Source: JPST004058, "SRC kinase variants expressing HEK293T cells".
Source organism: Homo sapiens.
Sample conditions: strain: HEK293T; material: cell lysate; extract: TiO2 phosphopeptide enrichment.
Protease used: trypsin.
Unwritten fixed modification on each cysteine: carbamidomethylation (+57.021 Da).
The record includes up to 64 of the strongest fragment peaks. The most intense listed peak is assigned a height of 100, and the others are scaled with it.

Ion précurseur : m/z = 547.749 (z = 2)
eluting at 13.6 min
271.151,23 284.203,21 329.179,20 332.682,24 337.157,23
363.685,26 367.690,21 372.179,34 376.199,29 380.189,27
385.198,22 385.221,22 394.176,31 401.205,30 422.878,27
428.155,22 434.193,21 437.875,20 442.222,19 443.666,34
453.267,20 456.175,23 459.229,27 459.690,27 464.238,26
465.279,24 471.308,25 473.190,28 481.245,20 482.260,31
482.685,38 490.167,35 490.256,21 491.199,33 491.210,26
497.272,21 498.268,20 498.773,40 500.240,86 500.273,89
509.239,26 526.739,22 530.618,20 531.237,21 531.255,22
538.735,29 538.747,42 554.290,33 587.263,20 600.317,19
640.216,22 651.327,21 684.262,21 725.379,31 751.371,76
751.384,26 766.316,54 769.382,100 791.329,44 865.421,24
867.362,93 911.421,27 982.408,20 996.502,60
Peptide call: LNTS[Phospho]VDTHK
P(correct): 0.90
Other candidates: LNT[Phospho]SVDTHK, probability 0.05
Mods: phosphorylation on S4 | Molecular formula: C42H72N13O19P | Monoisotopic mass: 1093.4805 Da | Cleavages seen: 5 of 8 | Source protein: Probable JmjC domain-containing histone demethylation protein 2C (JMJD1C, Q15652) | Residues: 627-635 | Protein's organism: Homo sapiens | Measured neutral mass: 1093.483 Da
What each peak is, assuming the first:
| m/z | ion |
|---|---|
| 769.382 | y7-H3PO4 |
| 867.362 | y7 |
| 500.240 | y4 |
| 766.316 | y6 |
| 538.747 | p-H2O^2 |
| 482.685 | y8-NH3^2 |
| 491.210 | y8^2 |
| 385.198 | y7-H3PO4^2 |
| 385.221 | y3 |
| 434.193 | y7^2 |
| 497.272 | b5-H3PO4 |
| 329.179 | b3 |
| 442.222 | y8-H3PO4^2 |